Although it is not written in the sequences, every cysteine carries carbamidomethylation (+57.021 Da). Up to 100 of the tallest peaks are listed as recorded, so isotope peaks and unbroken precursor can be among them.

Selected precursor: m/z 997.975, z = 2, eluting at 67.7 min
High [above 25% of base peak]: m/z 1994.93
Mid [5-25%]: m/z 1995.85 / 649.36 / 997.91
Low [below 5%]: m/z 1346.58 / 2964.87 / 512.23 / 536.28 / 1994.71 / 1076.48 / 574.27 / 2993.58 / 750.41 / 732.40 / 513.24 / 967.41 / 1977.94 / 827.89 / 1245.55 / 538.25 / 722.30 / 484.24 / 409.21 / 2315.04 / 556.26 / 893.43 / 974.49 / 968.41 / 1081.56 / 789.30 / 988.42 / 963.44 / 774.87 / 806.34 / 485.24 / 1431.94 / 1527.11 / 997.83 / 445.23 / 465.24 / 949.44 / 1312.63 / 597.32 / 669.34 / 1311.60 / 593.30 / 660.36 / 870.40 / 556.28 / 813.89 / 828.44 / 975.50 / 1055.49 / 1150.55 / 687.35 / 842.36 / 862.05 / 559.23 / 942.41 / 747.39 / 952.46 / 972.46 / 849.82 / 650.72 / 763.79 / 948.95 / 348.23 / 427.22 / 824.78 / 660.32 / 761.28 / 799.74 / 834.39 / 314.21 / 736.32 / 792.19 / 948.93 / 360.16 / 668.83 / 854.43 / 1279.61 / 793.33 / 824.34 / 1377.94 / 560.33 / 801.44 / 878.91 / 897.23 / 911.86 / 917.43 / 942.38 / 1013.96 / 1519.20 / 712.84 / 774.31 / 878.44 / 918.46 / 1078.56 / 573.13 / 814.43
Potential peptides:
1. VHLDAITSDDDGSIYAFR	tentative, 60%
Identified fragments: 465.24 -> b4 | 536.28 -> b5 | 556.28 -> y4 | 649.36 -> b6 | 732.40 -> b7-H2O | 750.41 -> b7 | 952.46 -> b9 | 1346.58 -> y12 | 1994.93 -> p

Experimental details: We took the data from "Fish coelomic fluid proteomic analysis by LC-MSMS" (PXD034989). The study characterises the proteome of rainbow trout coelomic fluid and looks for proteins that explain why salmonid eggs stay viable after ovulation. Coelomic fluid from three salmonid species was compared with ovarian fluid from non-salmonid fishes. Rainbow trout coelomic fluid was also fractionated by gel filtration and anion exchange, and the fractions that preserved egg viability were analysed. For digestion, trypsin was used. Data were collected on timsTOF Pro.